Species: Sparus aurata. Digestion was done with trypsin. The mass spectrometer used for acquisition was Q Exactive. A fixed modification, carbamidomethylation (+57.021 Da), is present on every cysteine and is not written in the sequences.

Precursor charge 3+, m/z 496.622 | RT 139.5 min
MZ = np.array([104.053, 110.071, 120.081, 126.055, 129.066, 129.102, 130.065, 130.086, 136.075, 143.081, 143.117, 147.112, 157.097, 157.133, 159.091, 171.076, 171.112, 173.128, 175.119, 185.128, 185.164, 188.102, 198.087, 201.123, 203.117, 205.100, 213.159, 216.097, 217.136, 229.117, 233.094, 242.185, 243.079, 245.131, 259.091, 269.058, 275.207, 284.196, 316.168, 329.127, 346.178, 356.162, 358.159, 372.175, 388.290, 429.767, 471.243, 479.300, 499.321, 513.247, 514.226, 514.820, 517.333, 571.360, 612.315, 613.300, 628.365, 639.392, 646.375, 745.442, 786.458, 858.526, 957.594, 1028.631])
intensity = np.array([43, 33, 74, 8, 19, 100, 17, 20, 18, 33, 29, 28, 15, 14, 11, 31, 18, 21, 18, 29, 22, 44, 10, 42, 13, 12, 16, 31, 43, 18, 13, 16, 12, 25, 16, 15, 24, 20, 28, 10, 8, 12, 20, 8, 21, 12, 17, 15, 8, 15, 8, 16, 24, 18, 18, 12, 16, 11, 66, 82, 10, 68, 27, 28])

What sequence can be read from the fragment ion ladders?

Precursor: m/z 496.622; charge: 3+; neutral mass: 1486.844 Da.

y series, C-terminal residue first, counted from water plus a proton (19.018):
y1 147.112: +128.094 = K
y2 275.207: +128.095 = K
y3 388.290: +113.083 = L/I
y4 517.333: +129.043 = E
y5 646.375: +129.042 = E
y6 745.442: +99.067 = V
y7 858.526: +113.084 = L/I
y8 957.594: +99.068 = V
y9 1028.631: +71.037 = A
MH+ exceeds the last y ion by 459.22, corresponding to a stretch of undetermined residues

Partial sequence: <459.22>AVLVEELKK. L = Leu or Ile.

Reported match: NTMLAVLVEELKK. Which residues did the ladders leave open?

459.22: NTML, 459.215 by calculation
Calculated mass 1486.843 Da; observed 1486.844 Da.

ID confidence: high
Peak identities:
- imm M, 104.053
- y1-H2O+, 129.102
- y1-NH3+, 130.086
- int(AV-CO), 143.117
- y1+, 147.112
- int(LA-CO), 157.133
- int(AV), 171.112
- int(LA), 185.128
- int(VL-CO), 185.164
- a2+, 188.102
- b2-H2O+, 198.087
- int(VE-CO), 201.123
- int(TM-CO), 205.100
- int(VL), 213.159
- b2+, 216.097
- int(ML-CO), 217.136
- int(VE), 229.117
- int(TM), 233.094
- int(LK), 242.185
- int(ML), 245.131
- int(EE), 259.091
- y2+, 275.207
- int(LAV), 284.196
- int(MLA), 316.168
- b3-H2O+, 329.127
- int(TML), 346.178
- int(VEE), 358.159
- int(EEL), 372.175
- y3+, 388.290
- y7++, 429.767
- int(LVEE), 471.243
- y8++, 479.300
- y4-H2O+, 499.321
- b5-H2O+, 513.247
- b5-NH3+, 514.226
- y9++, 514.820
- y4+, 517.333
- y10++, 571.360
- b6-H2O+, 612.315
- b6-NH3+, 613.300
- y5-H2O+, 628.365
- y5+, 646.375
- y6+, 745.442
- y7+, 858.526
- y8+, 957.594
- y9+, 1028.631